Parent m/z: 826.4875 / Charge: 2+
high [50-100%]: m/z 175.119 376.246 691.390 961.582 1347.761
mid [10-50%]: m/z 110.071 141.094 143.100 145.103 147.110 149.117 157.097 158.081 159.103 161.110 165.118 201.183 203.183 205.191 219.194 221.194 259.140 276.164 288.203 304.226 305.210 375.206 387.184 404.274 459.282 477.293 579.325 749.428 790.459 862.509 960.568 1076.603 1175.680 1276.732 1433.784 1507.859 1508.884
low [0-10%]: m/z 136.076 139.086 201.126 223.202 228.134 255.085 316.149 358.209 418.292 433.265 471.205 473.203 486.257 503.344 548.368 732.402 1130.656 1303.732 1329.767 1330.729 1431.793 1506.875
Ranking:
- (+304.21)-ATVDVIGLGFVTR [0.99]
Mods: an iTRAQ 8-plex tag on the N-terminus | Monoisotopic mass: 1650.9612 Da | Matched intensity: 48% | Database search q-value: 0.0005 | Protein match: monogalactosyldiacylglycerol synthase (PHATR_43938, B5Y4U3) | Residues: 435-447 | Organism: Phaeodactylum tricornutum | Order not fixed by the main ion series: F10-V11
Assignments: 175.12 = y1 | 276.16 = y2 | 579.33 = y5 | 749.43 = y7 | 862.51 = y8 | 961.58 = y9 | 1076.60 = y10 | 1175.68 = y11 | 1276.73 = y12 | 376.25 = b1 | 477.29 = b2 | 691.39 = b4 | 790.46 = b5 | 960.57 = b7 | 1130.66 = b9 | 259.14 = y2-NH3 | 358.21 = y3-NH3 | 732.40 = y7-NH3 | 459.28 = b2-H2O | 548.37 = a3 | 228.13 = internal GLG | 316.15 = internal TVD | 305.21 = intact tag

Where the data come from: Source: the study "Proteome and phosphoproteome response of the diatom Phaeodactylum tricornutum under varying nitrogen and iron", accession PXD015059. Biological source: Phaeodactylum tricornutum. The sample: material: cells. enzyme=trypsin. Acquisition was done on LTQ Orbitrap Velos.